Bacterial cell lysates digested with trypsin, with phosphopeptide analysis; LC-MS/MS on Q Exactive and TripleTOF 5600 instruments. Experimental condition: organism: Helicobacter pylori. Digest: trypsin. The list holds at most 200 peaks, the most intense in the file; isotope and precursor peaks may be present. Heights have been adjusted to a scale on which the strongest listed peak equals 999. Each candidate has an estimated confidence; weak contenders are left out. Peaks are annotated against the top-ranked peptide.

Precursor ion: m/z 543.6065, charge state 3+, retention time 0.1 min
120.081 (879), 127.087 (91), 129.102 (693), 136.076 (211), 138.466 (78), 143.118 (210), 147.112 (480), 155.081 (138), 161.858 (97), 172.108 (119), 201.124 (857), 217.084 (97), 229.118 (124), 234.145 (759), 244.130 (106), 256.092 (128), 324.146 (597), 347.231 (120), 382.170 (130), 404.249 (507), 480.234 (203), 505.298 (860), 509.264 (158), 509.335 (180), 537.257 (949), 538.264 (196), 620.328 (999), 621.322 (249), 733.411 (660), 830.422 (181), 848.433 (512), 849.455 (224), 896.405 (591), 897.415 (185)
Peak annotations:
147.11 → y1
234.15 → y2
347.23 → y3
404.25 → y4
505.30 → y5
620.33 → y6
733.41 → y7
848.43 → y8
324.15 → b2
480.23 → b4
537.26 → b5
896.41 → b8
129.10 → y1-H2O
830.42 → y8-H2O
509.26 → a5
127.09 → int GP-CO
155.08 → int GP
201.12 → int LS
217.08 → int DT
229.12 → int DL
120.08 → imm. F
538.26 → b5 isotope
897.42 → b8 isotope
Peptide call: WHGVGPFDLDTGLSK [confident]
PTMs: none; Precursor error: -1.1 ppm; Intensity explained: 86%; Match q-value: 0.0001; Neutral mass: 1627.798 Da